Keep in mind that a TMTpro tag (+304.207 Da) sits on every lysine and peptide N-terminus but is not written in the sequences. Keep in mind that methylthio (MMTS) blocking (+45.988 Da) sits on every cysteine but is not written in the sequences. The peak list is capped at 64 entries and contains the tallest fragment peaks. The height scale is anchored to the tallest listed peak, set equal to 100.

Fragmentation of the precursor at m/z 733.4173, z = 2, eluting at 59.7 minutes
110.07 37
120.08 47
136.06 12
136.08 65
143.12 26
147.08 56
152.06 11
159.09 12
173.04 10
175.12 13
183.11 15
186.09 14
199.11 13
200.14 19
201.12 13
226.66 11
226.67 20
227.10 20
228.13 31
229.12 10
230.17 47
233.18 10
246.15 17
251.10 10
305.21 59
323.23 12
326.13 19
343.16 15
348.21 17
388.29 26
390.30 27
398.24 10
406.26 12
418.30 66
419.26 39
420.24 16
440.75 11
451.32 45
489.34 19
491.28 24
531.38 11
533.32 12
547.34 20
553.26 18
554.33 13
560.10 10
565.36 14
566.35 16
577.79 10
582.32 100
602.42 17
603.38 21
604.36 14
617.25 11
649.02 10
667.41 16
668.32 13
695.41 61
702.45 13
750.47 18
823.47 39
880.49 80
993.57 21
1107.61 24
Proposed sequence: NYIQGINLVQ - 0.99
Modified residues: only the fixed ones | Elemental formula: C60[13C]7H109N15[15N]2O19 | Precursor mass error: -4.1 ppm | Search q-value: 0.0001 | Protein match: Large ribosomal subunit protein bL12m (MRPL12, P52815) | Species: Homo sapiens | Observed mass: 1464.820 Da | Peptide ends: one end was not made by the enzyme
Peak identities: 136.08 is imm Y, 147.08 is y1+, 228.13 is y2-H2O+, 229.12 is y2-NH3+, 246.15 is y2+, 305.21 is whole tag, 398.24 is int(GINL), 419.26 is b1+, 554.33 is a2+, 582.32 is b2+, 667.41 is a3+, 695.41 is b3+, 823.47 is b4+, 880.49 is b5+, 993.57 is b6+, 1107.61 is b7+

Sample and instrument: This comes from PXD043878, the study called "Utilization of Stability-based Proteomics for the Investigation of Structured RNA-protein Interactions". The sample comes from Homo sapiens. Recorded for this sample: strain: LNCaP; material: nuclear lysate. The digesting enzyme was trypsin. Precursors were fragmented using HCD; instrument: Orbitrap Exploris 480.